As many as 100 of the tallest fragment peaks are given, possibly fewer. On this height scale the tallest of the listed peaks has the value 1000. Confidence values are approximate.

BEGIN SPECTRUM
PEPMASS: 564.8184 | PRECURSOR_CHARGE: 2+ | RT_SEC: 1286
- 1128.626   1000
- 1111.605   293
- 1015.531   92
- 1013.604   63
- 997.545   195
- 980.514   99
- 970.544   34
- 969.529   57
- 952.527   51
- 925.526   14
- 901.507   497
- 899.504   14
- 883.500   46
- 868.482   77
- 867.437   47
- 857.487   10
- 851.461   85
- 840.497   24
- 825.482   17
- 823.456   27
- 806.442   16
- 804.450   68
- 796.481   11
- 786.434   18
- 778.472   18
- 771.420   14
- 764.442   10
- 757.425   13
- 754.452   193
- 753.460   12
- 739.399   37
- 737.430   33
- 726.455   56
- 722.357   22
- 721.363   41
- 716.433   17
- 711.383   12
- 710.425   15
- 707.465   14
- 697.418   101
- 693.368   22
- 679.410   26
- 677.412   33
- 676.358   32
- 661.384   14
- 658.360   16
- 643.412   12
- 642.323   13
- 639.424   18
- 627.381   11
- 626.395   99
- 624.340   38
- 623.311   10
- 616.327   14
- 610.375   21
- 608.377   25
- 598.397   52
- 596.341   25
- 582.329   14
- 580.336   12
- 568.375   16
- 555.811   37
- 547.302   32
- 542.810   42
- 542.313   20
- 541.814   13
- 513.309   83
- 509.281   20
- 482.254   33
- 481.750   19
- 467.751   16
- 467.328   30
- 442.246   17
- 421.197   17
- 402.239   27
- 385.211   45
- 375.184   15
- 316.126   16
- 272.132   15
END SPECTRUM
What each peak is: 375.184 (y3 +NEL) | 616.327 (y5 +LQ) | 857.487 (y7 +LK) | 1013.604 (y8 +R) | 272.132 (b2 +DR) | 385.211 (b3 +L) | 513.309 (b4 +K) | 626.395 (b5 +L) | 754.452 (b6 +Q) | 868.482 (b7 +N) | 997.545 (b8 +E) | 608.377 (b5-18) | 737.430 (b6-17) | 851.461 (b7-17) | 980.514 (b8-17) | 598.397 (a5) | 726.455 (a6) | 840.497 (a7) | 969.529 (a8) | 555.811 (precursor-18(2+)) | 1128.626 (precursor) | 970.544 (a8+i)
Interpretation: DRLKLQNEL [firm]
Modified residues: none; Chemical formula: C48H85N15O16; Calculated mass: 1127.6299 Da; Mass error: -6.7 ppm; Explained intensity: 52%; Protein's organism: Homo sapiens; Order not shown by the fragments: none
Probably co-isolated: EVPKKLTEW (2+, m/z 565.31): 676.358 (y5) | 796.481 (b7) | 804.450 (y6) | 901.507 (y7) | 925.526 (b8)

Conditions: Sample: Homo sapiens. Sample conditions: material: pleural effusion cells; clinical group: epithelioid malignant pleural mesothelioma; extract: HLA class I peptides (W6/32 immunoprecipitation). The peptides were measured without protease digestion. Data acquired on Bruker Daltonics timsTOF series.